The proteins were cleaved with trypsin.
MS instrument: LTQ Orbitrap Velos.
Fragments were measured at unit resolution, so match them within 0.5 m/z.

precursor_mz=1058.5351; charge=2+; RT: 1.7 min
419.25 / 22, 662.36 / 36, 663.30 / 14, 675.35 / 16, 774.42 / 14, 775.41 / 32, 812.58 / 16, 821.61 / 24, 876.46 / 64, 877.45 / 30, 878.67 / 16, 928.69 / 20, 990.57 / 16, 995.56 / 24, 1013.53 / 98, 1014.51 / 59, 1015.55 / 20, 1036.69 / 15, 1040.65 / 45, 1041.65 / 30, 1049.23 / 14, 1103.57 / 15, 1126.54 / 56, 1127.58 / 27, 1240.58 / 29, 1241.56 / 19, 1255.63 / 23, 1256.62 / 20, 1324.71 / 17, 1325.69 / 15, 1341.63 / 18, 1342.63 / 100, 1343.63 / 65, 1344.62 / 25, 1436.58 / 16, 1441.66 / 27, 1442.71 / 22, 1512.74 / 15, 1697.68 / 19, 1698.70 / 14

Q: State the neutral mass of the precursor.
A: 2115.056 Da, found by subtracting 1.00728 from the m/z and multiplying the difference by 2.

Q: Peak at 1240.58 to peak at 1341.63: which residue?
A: Gap 101.05: threonine (T), residue mass 101.05.

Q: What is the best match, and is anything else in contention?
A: IFVDEAVSELHTIQDMLR
Estimated confidence: 0.99

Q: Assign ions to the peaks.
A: y(3) +MLR = 419.25, y(5) +QD = 662.36, y(6) +I = 775.41, y(7) +T = 876.46, y(8) +H = 1013.53, y(9) +L = 1126.54, y(10) +E = 1255.63, y(11) +S = 1342.63, y(12) +V = 1441.66, y(13) +A = 1512.74, y(14)++ +E = 821.61, y(16)++ +VD = 928.69, b(6) = 675.35, b(7) +V = 774.42, b(9) +SE = 990.57, b(10) +L = 1103.57, b(11) +H = 1240.58, b(12) +T = 1341.63, b(15) +IQD = 1697.68, y(8)-H2O = 995.56, y(14)-H2O++ = 812.58, y(5) M+1 = 663.30, y(7) M+1 = 877.45, y(8) M+1 = 1014.51, y(9) M+1 = 1127.58, b(11) M+1 = 1241.56, y(10) M+1 = 1256.62, y(11) M+1 = 1343.63, y(12) M+1 = 1442.71, b(15) M+1 = 1698.70